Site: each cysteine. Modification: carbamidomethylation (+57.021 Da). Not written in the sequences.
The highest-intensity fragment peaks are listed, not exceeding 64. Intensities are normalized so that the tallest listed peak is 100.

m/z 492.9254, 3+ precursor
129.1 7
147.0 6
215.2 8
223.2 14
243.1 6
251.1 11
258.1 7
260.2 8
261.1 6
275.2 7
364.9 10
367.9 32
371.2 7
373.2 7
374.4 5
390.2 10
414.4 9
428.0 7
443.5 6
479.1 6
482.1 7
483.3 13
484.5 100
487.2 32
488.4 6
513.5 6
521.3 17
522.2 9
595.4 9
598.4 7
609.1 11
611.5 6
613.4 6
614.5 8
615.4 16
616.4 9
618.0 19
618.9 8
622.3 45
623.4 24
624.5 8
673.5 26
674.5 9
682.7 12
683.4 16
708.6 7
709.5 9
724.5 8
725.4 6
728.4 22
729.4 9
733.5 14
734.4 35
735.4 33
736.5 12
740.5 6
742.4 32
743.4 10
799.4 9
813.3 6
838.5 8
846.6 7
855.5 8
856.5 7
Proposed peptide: LEKLEELTMDGAK
Confidence: near certain
Formula: C63H109N15O23S; Precursor error: +0.2 ppm; Intensity explained: 47%; Protein match: Nucleolar protein 56 (NOP56, O00567); Residues: 228-240; Observed mass: 1475.754 Da; Residues whose order the peaks leave open: G11-A12
What each peak is: 147.0 [y_1], 215.2 [a_2], 243.1 [b_2], 275.2 [y_3], 371.2 [b_3], 373.2 [y_4-NH3], 390.2 [y_4], 479.1 [b_8 2+], 484.5 [b_4], 487.2 [parent-H2O 3+], 521.3 [y_5], 595.4 [b_5-H2O], 613.4 [b_5], 618.0 [y_11 2+], 622.3 [y_6], 623.4 [y_6 isotope], 673.5 [y_12-H2O 2+], 682.7 [y_12 2+], 742.4 [b_6], 743.4 [b_6 isotope], 838.5 [b_7-NH3], 855.5 [b_7]

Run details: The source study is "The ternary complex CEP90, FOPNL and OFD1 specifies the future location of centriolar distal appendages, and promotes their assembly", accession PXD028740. The sample was obtained from Homo sapiens. Sample details: strain: HEK293 Flp-In T-REx; material: centrosome-nucleus complexes; extract: streptavidin pull-down (BioID). Proteolysis: trypsin. The spectra come from Orbitrap Fusion, and fragmentation was by CID. Fragment masses are of low resolution, good to about 0.5 m/z.